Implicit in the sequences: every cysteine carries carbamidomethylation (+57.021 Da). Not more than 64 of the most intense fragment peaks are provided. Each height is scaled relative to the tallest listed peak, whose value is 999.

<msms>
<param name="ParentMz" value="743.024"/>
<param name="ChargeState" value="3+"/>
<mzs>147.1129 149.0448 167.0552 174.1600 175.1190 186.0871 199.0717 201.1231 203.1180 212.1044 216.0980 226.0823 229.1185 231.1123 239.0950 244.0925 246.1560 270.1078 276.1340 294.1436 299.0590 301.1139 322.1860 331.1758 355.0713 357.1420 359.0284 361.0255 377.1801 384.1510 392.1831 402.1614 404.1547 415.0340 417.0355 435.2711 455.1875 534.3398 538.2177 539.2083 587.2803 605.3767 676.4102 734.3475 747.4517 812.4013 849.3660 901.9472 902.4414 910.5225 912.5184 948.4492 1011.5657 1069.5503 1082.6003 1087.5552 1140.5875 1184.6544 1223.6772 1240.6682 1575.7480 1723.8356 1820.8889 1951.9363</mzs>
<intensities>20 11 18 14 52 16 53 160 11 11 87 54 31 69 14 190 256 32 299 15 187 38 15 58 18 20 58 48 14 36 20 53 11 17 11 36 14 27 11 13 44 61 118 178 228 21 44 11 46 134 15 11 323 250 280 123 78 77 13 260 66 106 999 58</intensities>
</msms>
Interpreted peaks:
- y1, 175.12
- y2, 246.16
- b3, 276.13
- y5 2+, 294.14
- NYV internal, 377.18
- y5, 587.28
- y6, 734.35
- y7, 849.37
- y16-H2O 2+, 901.95
- y16-NH3 2+, 902.44
- y8, 948.45
- y15, 1723.84
- y16, 1820.89
- y17, 1951.94
Ranked matches:
1. GAFMPTAGRLNYVDFPEDAR | good
Modified residues: none; Calculated monoisotopic mass: 2226.0528 Da; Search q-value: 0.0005; Taxon: Caenorhabditis elegans; Precursor neutral mass: 2226.050 Da

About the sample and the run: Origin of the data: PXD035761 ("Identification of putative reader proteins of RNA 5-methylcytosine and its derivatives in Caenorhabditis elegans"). The origin of the sample is Caenorhabditis elegans. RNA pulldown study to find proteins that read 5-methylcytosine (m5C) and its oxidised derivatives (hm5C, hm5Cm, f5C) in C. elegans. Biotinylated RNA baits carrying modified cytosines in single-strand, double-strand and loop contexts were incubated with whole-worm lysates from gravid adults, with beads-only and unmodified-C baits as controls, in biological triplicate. Sample details: material: whole worm lysate, RNA bait pulldown; time: gravid adult; medium: NGM plates with E. coli HB101. The protein sample was treated with trypsin for digestion. Instrument of acquisition: Q Exactive. Fragment m/z values are singly charged equivalents where a charge could be assigned, and as recorded otherwise.